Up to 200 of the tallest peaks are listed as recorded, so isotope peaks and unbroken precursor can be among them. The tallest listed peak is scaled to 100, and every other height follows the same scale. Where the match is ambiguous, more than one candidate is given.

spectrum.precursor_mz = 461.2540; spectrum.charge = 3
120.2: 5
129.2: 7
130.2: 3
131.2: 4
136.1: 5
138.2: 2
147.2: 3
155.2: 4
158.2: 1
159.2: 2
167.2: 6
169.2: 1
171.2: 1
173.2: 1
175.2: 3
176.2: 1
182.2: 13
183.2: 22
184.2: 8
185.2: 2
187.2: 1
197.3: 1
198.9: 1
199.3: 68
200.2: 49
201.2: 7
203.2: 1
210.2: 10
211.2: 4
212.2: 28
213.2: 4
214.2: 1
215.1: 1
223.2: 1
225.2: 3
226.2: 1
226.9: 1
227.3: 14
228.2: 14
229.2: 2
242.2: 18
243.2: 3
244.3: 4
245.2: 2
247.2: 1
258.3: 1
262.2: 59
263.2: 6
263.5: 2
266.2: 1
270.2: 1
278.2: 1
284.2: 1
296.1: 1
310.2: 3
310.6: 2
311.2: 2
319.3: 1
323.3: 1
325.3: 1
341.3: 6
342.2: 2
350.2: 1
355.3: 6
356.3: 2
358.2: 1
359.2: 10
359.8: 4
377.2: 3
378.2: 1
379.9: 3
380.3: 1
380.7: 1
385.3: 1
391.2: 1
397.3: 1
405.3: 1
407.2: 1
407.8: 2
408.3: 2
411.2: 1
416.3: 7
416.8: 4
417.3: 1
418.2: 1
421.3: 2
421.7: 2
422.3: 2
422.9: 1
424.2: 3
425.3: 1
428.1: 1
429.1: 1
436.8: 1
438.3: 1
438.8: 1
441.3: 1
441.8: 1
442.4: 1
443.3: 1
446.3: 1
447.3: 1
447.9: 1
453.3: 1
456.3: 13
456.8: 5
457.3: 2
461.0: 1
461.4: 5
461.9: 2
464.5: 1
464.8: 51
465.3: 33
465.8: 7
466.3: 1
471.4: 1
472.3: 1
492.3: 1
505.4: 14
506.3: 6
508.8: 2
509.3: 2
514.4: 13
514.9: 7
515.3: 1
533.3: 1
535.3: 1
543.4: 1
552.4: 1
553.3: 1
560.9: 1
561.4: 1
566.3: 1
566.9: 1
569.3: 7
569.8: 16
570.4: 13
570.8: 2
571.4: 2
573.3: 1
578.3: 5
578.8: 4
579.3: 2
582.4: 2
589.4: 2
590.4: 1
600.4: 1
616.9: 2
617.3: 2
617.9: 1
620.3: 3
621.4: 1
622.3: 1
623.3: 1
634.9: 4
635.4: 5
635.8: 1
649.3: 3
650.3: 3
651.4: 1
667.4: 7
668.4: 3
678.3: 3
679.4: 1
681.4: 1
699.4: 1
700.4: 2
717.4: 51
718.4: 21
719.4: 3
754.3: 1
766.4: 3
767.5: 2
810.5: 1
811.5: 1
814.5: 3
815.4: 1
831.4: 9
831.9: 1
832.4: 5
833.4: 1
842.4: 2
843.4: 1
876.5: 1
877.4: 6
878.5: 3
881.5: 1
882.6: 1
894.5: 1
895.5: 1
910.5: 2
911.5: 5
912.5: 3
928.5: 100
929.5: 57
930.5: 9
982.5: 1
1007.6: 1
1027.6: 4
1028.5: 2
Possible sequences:
- IIQVPNPDKDSR | 99%
Modifications: none
Calculated monoisotopic mass: 1380.7361 Da
Share of listed intensity explained: 48%
Bond coverage: 11 of 11
Organism: Nitrosopumilus maritimus
Residues the ladder does not order: none
Matched peaks: 175.2 [y1]; 199.3 [a2]; 210.2 [b2-NH3]; 227.3 [b2]; 262.2 [y2]; 355.3 [b3]; 356.3 [b3 isotope]; 359.2 [y6++ or y3-H2O]; 377.2 [y3]; 416.3 [y7++]; 464.8 [y8++]; 505.4 [y4]; 506.3 [y4 isotope]; 514.4 [y9++]; 578.3 [y10++]; 620.3 [y5]; 621.4 [y5 isotope]; 634.9 [y11++]; 717.4 [y6]; 718.4 [y6 isotope]; 831.4 [y7]; 928.5 [y8]; 929.5 [y8 isotope]; 1027.6 [y9]; 1028.5 [y9 isotope]

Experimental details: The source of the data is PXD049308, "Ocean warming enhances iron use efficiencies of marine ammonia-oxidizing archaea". The sample material stems from Nitrosopumilus maritimus SCM1. Sample conditions: strain: SCM1; material: whole cells; medium: trace metal clean medium with 1 mM ammonia. The enzyme used for digestion was trypsin. Mass spectrometer: Orbitrap Fusion. Fragments were measured at unit resolution, so match them within 0.5 m/z.